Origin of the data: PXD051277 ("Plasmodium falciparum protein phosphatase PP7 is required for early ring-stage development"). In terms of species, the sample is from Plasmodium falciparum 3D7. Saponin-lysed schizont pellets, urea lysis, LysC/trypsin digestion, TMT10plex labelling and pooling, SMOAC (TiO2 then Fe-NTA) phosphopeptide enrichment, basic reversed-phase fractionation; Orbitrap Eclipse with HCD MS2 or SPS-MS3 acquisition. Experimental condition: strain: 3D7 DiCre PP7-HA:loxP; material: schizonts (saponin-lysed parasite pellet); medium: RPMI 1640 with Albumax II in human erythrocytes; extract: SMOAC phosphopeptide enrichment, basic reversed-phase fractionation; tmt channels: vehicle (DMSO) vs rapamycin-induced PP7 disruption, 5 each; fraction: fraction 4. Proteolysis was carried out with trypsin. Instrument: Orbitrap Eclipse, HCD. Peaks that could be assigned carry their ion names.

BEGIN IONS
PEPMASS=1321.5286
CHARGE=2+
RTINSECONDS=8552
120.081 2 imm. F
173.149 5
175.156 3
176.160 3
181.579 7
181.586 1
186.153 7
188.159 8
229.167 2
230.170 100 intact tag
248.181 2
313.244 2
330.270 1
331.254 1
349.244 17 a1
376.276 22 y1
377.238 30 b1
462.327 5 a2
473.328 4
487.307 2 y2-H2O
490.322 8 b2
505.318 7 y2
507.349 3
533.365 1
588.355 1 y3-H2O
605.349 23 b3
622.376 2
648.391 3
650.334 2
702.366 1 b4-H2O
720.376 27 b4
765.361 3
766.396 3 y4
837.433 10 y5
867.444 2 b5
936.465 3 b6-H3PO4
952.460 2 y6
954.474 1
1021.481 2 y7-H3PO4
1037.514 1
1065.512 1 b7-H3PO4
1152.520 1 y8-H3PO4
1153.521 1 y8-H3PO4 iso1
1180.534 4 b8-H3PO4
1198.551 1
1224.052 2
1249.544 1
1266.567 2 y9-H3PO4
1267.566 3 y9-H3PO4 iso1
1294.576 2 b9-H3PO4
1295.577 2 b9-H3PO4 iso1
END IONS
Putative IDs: {"[TMT6plex]-FLDDFS[Phospho]EDNMS[Phospho]DAC[Carbamidomethyl]TEK[TMT6plex]": "99%"}
Error: +0.7 ppm | Matched intensity: 81% | Bonds covered: 10 of 16 | Precursor neutral mass: 2641.043 Da | Stretches of unproven order: S6-S11, C14-T15